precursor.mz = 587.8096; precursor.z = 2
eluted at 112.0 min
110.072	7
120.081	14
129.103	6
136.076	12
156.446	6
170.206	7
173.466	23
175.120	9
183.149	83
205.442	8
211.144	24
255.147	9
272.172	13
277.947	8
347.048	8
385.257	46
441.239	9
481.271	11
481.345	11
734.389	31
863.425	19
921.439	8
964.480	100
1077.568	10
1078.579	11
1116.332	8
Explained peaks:
  175.120 y1
  272.172 y2
  385.257 y3
  734.389 y6
  863.425 y7
  964.480 y8
  1077.568 y9
  211.144 b2
  441.239 b4
  255.147 y2-NH3
  183.149 a2
  120.081 Imm-F
  1078.579 y9 13C
Proposed peptides: {"PITEFSDIPR": "99%"}
Mods: none; Monoisotopic mass: 1173.6030 Da; Mass error: +1.4 ppm; Explained intensity: 75%; Bond coverage: 7 of 9; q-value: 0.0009; Species: Homo sapiens; Precursor neutral mass: 1173.605 Da; Specificity: one end was not made by the enzyme; Order taken from the database: F5-D7

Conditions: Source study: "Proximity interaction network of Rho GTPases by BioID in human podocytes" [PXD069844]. Source species: Homo sapiens. Conditions of this sample: material: immortalized podocytes, streptavidin pulldown; treatment: BioID bait Rac1; genotype: nucleotide-free mutant. The peptides come from proteins digested with trypsin. Acquired on Orbitrap Fusion.